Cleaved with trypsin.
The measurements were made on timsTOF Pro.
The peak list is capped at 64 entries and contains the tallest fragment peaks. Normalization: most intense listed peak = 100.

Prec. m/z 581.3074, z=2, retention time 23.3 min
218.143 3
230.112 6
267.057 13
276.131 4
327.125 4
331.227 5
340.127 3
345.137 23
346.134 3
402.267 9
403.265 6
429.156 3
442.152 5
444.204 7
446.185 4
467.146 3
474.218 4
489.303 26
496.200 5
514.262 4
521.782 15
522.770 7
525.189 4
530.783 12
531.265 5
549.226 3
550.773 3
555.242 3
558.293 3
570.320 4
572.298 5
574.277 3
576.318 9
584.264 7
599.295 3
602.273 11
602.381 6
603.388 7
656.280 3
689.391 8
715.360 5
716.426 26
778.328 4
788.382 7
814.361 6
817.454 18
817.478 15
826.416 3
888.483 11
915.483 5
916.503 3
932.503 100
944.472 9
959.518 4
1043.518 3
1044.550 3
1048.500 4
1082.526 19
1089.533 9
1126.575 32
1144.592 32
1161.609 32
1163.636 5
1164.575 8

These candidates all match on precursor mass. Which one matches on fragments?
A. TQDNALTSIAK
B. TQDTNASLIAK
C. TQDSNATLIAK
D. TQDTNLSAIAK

Choice D (TQDTNLSAIAK). The b and y ions that match come to 6 for A, 9 for B, 6 for C and 11 for D.

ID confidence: 99%
Peaks accounted for: y9 at 932.50, precursor at 1161.61, y5 at 489.30, y7 at 716.43, b3 at 345.14, y8 at 817.48, y10-H2O 2+ at 521.78, y10 2+ at 530.78, y4 at 402.27, b9 at 944.47, int DTNL at 444.20, y6 at 602.38, b2 at 230.11, b8-NH3 at 814.36, y3 at 331.23, precursor-H2O 2+ at 572.30, y9-NH3 at 915.48, b4 at 446.19, b3-H2O at 327.13, b4-NH3 at 429.16, b6-NH3 at 656.28, y10-NH3 at 1043.52